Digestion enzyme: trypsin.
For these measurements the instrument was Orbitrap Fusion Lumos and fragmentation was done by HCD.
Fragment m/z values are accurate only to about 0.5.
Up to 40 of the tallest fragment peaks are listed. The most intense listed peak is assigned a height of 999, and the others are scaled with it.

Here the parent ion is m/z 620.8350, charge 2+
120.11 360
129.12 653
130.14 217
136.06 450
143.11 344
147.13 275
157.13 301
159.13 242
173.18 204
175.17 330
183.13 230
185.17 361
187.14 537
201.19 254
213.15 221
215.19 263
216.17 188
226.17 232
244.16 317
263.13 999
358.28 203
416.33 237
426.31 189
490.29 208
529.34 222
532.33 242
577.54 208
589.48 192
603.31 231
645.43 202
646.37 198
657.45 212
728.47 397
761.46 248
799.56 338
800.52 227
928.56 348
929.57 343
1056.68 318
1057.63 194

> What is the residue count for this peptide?
The peptide has 12 residues.

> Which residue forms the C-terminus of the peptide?
Arginine, symbol R.

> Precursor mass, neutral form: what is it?
Neutral mass = 2 × (m/z − 1.00728) = 1239.655 Da.

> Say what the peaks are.
- a2, 157.13
- y1, 175.17
- b2, 185.17
- y2-NH3, 215.19
- y4, 416.33
- y5, 529.34
- y11^2, 577.54
- y6, 657.45
- y7, 728.47
- y8, 799.56
- y9, 928.56
- y10, 1056.68
- y10 M+1, 1057.63

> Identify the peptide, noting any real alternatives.
- SPQEAAQLALGR, probability 0.99